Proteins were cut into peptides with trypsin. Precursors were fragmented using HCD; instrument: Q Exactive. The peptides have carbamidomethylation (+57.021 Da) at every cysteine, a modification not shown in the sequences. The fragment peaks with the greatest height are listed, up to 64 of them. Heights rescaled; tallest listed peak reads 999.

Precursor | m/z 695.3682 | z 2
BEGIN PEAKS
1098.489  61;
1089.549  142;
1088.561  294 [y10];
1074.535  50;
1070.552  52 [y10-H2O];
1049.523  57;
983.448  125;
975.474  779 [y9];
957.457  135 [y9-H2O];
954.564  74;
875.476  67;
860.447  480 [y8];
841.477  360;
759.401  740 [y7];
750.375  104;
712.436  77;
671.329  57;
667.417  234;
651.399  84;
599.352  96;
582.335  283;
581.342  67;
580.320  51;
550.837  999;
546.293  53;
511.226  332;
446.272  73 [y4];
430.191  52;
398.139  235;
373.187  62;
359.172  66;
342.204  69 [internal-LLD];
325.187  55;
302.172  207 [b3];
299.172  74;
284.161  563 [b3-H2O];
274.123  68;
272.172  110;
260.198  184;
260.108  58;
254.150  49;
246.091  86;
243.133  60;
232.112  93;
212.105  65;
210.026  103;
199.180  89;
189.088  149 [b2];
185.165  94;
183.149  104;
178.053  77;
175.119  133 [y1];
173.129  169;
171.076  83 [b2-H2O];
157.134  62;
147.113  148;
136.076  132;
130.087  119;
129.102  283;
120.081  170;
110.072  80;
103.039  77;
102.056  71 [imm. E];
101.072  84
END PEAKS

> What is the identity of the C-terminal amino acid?
Arginine, R.

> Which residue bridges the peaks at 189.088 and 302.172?
The peaks are 113.084 apart, matching leucine or isoleucine (L/I) with residue mass 113.084.

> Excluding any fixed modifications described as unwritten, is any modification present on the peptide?
No, none.

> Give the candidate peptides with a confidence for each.
- STLLDTPSESAIR (90%)

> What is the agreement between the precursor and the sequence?
Using the theoretical m/z of 695.3646, one obtains an error of +5.1 ppm.

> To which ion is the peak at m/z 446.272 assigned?
For m/z 446.272, the assignment is y4: the last 4 residues (SAIR), charge 1+.